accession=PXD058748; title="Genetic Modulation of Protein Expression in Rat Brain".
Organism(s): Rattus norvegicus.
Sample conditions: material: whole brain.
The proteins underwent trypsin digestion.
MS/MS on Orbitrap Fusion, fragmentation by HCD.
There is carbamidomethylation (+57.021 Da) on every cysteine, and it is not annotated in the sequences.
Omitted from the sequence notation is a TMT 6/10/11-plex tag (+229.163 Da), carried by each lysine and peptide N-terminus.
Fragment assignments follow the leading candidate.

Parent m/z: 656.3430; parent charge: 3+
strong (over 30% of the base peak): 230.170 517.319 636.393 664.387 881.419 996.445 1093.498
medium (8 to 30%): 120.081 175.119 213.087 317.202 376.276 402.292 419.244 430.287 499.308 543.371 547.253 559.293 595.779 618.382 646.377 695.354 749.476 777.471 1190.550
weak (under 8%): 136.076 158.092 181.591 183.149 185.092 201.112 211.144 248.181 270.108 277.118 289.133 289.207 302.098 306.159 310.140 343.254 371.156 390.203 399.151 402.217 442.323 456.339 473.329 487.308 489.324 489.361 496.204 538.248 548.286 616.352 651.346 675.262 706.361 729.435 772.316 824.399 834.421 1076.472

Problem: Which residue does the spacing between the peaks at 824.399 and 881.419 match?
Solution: The residue matching the gap of 57.020 is glycine (G), residue mass 57.021.

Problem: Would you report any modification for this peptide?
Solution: The answer is no.

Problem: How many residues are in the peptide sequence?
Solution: It contains 15 residues.

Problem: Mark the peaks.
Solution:
175.119 → y1 +R
306.159 → y2 +M
419.244 → y3 +L
548.286 → y4 +E
695.354 → y5 +F
824.399 → y6 +E
881.419 → y7 +G
996.445 → y8 +D
1093.498 → y9 +P
547.253 → y9^2
1190.550 → y10 +P
595.779 → y10^2
317.202 → b1 +S
430.287 → b2 +I
517.319 → b3 +S
664.387 → b4 +F
777.471 → b5 +I
158.092 → y1-17
289.133 → y2-17
402.217 → y3-17
1076.472 → y9-17
538.248 → y9-18^2
499.308 → b3-18
646.377 → b4-18
289.207 → a1
402.292 → a2
489.324 → a3
636.393 → a4
749.476 → a5
183.149 → IP-28 internal
185.092 → PD-28 internal
211.144 → IP internal
213.087 → PD internal
270.108 → PDG internal
277.118 → EF internal
302.098 → DGE internal
310.140 → PPD internal
390.203 → FEL internal
399.151 → PDGE internal
496.204 → PPDGE internal
675.262 → PDGEFE internal
120.081 → Imm-F
230.170 → intact tag

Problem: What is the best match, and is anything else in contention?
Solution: SISFIPPDGEFELMR
Confidence in the match: high

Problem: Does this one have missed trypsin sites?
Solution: Zero missed sites.

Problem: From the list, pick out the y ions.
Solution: y1, y2, y3, y4, y5, y6, y7, y8, y9 and y10.